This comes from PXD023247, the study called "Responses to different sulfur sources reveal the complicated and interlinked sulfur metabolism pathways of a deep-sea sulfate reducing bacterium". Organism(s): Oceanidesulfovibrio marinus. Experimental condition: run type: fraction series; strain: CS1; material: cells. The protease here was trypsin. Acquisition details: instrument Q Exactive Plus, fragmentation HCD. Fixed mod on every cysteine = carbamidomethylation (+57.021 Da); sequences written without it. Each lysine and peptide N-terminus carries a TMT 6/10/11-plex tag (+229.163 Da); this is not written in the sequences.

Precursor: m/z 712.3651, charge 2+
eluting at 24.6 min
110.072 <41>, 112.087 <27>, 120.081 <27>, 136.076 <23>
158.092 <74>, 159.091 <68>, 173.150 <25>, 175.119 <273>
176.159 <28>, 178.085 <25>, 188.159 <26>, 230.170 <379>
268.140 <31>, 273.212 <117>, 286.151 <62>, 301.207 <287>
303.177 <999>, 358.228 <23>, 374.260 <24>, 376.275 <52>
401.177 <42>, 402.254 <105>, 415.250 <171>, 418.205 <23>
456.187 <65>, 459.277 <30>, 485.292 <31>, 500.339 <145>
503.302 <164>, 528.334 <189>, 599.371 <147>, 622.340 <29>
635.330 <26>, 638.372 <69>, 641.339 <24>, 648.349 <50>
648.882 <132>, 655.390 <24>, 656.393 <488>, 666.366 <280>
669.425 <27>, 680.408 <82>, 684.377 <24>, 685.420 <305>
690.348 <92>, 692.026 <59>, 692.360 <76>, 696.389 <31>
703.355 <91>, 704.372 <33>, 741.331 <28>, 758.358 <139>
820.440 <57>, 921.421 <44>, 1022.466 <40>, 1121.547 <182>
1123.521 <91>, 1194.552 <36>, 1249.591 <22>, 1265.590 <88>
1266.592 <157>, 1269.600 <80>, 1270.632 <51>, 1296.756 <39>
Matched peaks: y1 +R = 175.119 | y3 +GA = 303.177 | y4 +D = 418.205 | y7 +PGW = 758.358 | y8 +Y = 921.421 | y9 +T = 1022.466 | y10 +T = 1123.521 | b1 +A = 301.207 | b2 +T = 402.254 | b3 +T = 503.302 | b4 +Y = 666.366 | b6 +PG = 820.440 | b8 +WD = 1121.547 | y1-17 = 158.092 | y3-17 = 286.151 | y4-17 = 401.177 | y7-17 = 741.331 | b3-18 = 485.292 | b4-18 = 648.349 | a1 = 273.212 | a2 = 374.260 | a4 = 638.372 | precursor-18^2 = 703.355 | int. PGWD = 456.187 | imm(R-17) = 112.087 | imm(Y) = 136.076 | imm(W) = 159.091 | tag ion = 230.170
Match: ATTYPGWDGAR [99%]
PTMs: only the fixed ones; Formula: C61[13C]4H95N16[15N]O19; Calculated monoisotopic mass: 1422.7095 Da; Error: +4.3 ppm; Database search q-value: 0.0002; Precursor neutral mass: 1422.716 Da; Order taken from the database: P5-G6, G9-A10